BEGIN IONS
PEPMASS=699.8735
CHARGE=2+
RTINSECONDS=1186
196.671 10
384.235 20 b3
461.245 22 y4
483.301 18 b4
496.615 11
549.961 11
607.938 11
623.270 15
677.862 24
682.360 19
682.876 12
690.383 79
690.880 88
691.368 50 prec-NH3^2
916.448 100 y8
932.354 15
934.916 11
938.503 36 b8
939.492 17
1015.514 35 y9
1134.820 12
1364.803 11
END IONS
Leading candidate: VQRVPQTETQGR (prob. 90%)
Modified residues: none | Error: -3.6 ppm | Intensity explained: 45% | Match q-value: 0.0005 | Protein match: Peptide chain release factor 1 (prfA, A5FHI8) | Position in protein: 183-194 | Taxon: Flavobacterium johnsoniae

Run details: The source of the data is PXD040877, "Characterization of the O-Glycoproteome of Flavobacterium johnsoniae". The sample comes from Flavobacterium johnsoniae UW101. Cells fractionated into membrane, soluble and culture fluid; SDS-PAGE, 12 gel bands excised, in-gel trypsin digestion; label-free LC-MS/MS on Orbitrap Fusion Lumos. Recorded for this sample: strain: UW101; extract: SDS-PAGE gel bands, trypsin digest. Proteins were cut into peptides with trypsin. Analysis was carried out on Orbitrap Fusion Lumos.